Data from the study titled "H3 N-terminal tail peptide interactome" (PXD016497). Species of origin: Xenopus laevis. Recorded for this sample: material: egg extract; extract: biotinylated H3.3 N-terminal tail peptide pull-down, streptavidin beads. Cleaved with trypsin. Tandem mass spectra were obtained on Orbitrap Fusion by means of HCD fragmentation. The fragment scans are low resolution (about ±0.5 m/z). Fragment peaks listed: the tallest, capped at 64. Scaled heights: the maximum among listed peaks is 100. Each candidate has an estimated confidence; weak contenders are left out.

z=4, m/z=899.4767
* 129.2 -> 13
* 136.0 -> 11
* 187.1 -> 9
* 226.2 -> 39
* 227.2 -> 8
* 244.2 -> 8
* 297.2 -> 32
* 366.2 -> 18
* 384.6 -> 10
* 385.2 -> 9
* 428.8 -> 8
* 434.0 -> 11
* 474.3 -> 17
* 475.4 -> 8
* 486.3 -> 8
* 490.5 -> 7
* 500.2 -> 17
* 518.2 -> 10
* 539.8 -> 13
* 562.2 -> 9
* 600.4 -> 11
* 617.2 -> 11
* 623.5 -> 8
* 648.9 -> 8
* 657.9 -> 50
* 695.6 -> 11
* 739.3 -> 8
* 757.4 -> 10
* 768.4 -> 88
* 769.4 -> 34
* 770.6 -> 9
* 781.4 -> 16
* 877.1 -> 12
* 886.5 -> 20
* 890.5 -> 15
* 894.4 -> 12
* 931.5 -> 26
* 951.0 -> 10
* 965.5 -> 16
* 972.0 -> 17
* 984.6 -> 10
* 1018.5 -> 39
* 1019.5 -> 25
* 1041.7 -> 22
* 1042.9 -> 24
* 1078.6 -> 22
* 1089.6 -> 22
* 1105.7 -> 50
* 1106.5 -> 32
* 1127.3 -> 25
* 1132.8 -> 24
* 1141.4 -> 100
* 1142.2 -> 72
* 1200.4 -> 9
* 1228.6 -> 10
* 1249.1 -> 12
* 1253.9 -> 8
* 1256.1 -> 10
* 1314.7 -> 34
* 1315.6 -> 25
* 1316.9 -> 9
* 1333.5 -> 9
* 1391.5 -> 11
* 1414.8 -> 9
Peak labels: 187.1 is y3^2, 486.3 is y4, 600.4 is y5, 768.4 is y7, 931.5 is y8, 1018.5 is y9, 1089.6 is y10, 1314.7 is y12, 657.9 is y12^2, 757.4 is y14^2, 434.0 is b8^2, 965.5 is b9, 1078.6 is b10, 539.8 is b10^2, 984.6 is b18^2, 1041.7 is b19^2, 1105.7 is b20^2, 1141.4 is b21^2, 1253.9 is b23^2, 648.9 is y12-18^2, 136.0 is Imm-Y, 769.4 is y7+i, 1019.5 is y9+i
Peptide matches: {"GQRLPQVSVLPQTHPLESNQAPQASYPANITPR": "90%"}
Formula: C157H252N48O49; Mass error: +2.1 ppm; Share of listed intensity explained: 49%; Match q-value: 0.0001